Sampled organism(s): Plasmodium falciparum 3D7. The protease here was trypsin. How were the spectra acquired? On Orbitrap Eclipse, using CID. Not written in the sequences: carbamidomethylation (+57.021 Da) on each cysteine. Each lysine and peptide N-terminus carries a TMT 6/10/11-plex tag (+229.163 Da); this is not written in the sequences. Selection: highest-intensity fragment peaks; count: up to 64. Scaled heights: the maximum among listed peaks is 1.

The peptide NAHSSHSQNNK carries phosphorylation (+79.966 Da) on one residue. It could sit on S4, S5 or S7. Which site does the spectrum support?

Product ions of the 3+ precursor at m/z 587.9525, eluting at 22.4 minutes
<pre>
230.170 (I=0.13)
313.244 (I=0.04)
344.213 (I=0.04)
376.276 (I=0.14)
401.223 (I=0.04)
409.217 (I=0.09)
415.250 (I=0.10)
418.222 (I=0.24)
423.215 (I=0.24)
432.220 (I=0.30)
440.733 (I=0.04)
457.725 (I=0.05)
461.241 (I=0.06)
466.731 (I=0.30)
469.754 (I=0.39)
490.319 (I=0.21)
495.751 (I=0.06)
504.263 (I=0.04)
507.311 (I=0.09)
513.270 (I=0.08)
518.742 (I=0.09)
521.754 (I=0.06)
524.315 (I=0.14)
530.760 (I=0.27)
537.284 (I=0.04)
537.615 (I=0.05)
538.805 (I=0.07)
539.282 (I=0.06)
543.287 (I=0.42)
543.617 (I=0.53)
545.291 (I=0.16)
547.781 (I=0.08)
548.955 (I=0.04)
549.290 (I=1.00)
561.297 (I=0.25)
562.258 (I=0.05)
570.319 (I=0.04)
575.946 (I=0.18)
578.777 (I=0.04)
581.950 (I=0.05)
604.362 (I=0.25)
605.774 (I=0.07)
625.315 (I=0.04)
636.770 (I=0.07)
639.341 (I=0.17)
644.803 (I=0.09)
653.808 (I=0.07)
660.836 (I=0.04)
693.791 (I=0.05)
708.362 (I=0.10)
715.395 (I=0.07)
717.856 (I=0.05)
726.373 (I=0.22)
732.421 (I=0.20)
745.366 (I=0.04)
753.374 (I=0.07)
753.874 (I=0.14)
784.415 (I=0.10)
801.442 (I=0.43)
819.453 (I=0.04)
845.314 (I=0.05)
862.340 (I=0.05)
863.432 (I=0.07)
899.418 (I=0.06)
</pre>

There is a fit between b6²⁺ at 432.220, y6²⁺ at 518.742 and b5 at 726.373 and S7, and none between b6²⁺ at 432.220, y6²⁺ at 518.742 and b5 at 726.373 and S5. With the modification on S7 there is a fit to b6²⁺ at 432.220, b4 at 639.341 and b5 at 726.373; with it on S4 there is not. Result: site S7, NAHSSHS[+79.9663]QNNK.

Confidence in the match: very strong
Identified fragments: tag ion (230.170), b1 (344.213), y1 (376.276), y5-H3PO4²⁺ (401.223), b2 (415.250), b6-H2O²⁺ (423.215), b6²⁺ (432.220), b7-H3PO4²⁺ (466.731), y6-H3PO4²⁺ (469.754), y2 (490.319), y7-H3PO4²⁺ (513.270), y6²⁺ (518.742), a3 (524.315), b8-H3PO4²⁺ (530.760), y7²⁺ (562.258), precursor-H2O³⁺ (581.950), y3 (604.362), y8²⁺ (605.774), y9-H3PO4²⁺ (625.315), b9²⁺ (636.770), b4 (639.341), b10-H3PO4²⁺ (644.803), y10-H3PO4²⁺ (660.836), b10²⁺ (693.791), b5-H2O (708.362), y4-NH3 (715.395), b5 (726.373), y4 (732.421), y5-H3PO4 (801.442), b6 (863.432), y5 (899.418)